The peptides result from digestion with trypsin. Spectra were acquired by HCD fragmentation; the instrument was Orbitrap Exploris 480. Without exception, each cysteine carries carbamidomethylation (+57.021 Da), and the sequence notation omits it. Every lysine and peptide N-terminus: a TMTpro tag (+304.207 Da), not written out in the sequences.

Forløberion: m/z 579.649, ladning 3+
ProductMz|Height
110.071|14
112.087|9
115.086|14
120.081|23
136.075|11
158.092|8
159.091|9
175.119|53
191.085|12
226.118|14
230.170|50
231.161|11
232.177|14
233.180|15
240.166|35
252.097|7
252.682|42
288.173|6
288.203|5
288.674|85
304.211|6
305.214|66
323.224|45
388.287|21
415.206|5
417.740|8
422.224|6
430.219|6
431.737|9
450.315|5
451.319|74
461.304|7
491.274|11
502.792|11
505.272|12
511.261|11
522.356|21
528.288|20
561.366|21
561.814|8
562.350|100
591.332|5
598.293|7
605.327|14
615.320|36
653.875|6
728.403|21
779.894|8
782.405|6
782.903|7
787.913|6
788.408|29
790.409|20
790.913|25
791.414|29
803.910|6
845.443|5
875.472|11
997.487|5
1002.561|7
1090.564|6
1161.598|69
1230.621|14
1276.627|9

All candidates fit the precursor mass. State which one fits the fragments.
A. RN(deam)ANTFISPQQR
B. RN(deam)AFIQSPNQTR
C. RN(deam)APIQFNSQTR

A - RN(deam)ANTFISPQQR. Count of matched b and y ions: 14 for A, 8 for B and 6 for C.

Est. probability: 0.99
What each peak is: y1 175.12, y4 528.29, y5 615.32, y6 728.40, y7 875.47, y9 1090.56, y10 1161.60, y11 1276.63, b1++ 231.16, b2++ 288.67, b5++ 431.74, b6++ 505.27, b7++ 561.81, b8++ 605.33, y1-NH3 158.09, y4-NH3 511.26, y5-NH3 598.29, b5-NH3 845.44, R-NH3 immonium 112.09, F immonium 120.08, whole tag 305.21